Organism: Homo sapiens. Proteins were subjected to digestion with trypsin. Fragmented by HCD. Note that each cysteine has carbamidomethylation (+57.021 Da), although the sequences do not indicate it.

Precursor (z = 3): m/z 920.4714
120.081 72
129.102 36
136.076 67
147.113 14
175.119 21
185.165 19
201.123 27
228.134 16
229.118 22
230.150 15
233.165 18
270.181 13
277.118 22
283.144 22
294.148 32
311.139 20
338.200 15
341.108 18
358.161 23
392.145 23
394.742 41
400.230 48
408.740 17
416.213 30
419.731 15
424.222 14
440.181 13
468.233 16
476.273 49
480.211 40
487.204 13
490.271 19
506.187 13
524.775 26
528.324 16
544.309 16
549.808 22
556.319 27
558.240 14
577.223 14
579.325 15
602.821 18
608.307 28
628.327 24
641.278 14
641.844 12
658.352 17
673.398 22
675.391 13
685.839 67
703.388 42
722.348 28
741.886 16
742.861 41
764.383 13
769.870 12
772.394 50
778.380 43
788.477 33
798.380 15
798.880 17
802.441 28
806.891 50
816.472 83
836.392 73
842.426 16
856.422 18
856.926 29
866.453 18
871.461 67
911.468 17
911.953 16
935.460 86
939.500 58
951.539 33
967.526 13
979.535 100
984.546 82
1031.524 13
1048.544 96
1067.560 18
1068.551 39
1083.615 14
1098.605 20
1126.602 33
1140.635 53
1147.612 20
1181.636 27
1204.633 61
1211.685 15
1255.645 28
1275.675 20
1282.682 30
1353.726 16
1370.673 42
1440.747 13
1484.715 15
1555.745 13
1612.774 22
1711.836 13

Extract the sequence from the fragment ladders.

The neutral mass calculated from the precursor m/z 920.4714 and charge 3+ is 2758.392 Da.

For the y series, read from the C-terminus and start from water plus a proton (19.018):
y1 147.113: +128.095 = K
y2 294.148: +147.035 = M(+15.99)
y ion 480.211: +186.063 = a gap, perhaps W, or A + D, or E + G
y ion 608.307: +128.096 = K
y ion 722.348: +114.041 = N
y ion 836.392: +114.044 = N
y ion 935.460: +99.068 = V
y ion 1048.544: +113.084 = L/I
y ion 1147.612: +99.068 = V
y ion 1204.633: +57.021 = G
y ion 1275.675: +71.042 = A
From the last y ion to the intact peptide (MH+): 1483.72 = a gap, not read here

Beginning at a proton (1.007), read the b ions from the N-terminus:
b ion 400.230: +399.223 = a gap, not read here
b ion 556.319: +156.089 = a gap, perhaps R, or G + V
b ion 703.388: +147.069 = F
b ion 816.472: +113.084 = L/I
b ion 979.535: +163.063 = Y
b ion 1126.602: +147.067 = F
b ion 1255.645: +129.043 = E
b ion 1370.673: +115.028 = D
b ion 1484.715: +114.042 = N
b ion 1555.745: +71.030 = A
b ion 1612.774: +57.029 = G
b ion 1711.836: +99.062 = V

So far the sequence reads [399.223 Da][156.089 Da]FLYFEDNAGVLVNNK[186.063 Da]M[+15.9949]K, with masses in place of the unread parts. Read L as L or I.

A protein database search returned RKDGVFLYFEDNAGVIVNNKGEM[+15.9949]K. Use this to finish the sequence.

RKD accounts for the 399.223 gap (calc. 399.223).
GV accounts for the 156.089 gap (calc. 156.090).
GE accounts for the 186.063 gap (calc. 186.064).
Whole peptide: calculated 2758.375 Da, measured 2758.392.

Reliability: 99%
Identified fragments: {"b8": 979.535, "y9": 1048.544, "y8": 935.460, "b7": 816.472, "y9-CH4SO": 984.546, "y7": 836.392, "F immonium": 120.081, "y8-CH4SO": 871.461, "Y immonium": 136.076, "b11^2+": 685.839, "y11": 1204.633, "y11-CH4SO": 1140.635, "b14^2+": 806.891, "y7-CH4SO": 772.394, "b3": 400.230, "b13^2+": 778.380, "b6": 703.388, "b11": 1370.673, "b12^2+": 742.861, "y4": 480.211, "y1-H2O": 129.102, "a7": 788.477, "a8": 951.539, "b9": 1126.602, "y2": 294.148, "y4-CH4SO": 416.213, "b15^2+ isotope": 856.926, "b10": 1255.645, "y5": 608.307, "y6": 722.348, "b5": 556.319, "y9^2+": 524.775, "b10^2+": 628.327, "internal-FED": 392.145, "b14": 1612.774, "y2-NH3": 277.118, "internal-YF-CO": 283.144, "y12": 1275.675, "internal-YF": 311.139, "y10": 1147.612, "a9": 1098.605, "b8^2+": 490.271, "b15^2+": 856.422, "y11^2+": 602.821, "b14-NH3^2+ isotope": 798.880, "y6-CH4SO": 658.352, "b7^2+": 408.740, "y8^2+": 468.233, "internal-AGV": 228.134, "y5-CH4SO": 544.309, "a5": 528.324, "y2-CH4SO": 230.150, "b12": 1484.715, "b14-NH3^2+": 798.380, "y1": 147.113, "internal-FLY": 424.222, "y10-CH4SO": 1083.615, "internal-GVI": 270.181, "b15": 1711.836, "internal-FEDN": 506.187, "y14-CH4SO": 1440.747, "internal-YFE": 440.181, "y9-NH3": 1031.524, "a6": 675.391, "b13": 1555.745, "b13-NH3^2+": 769.870}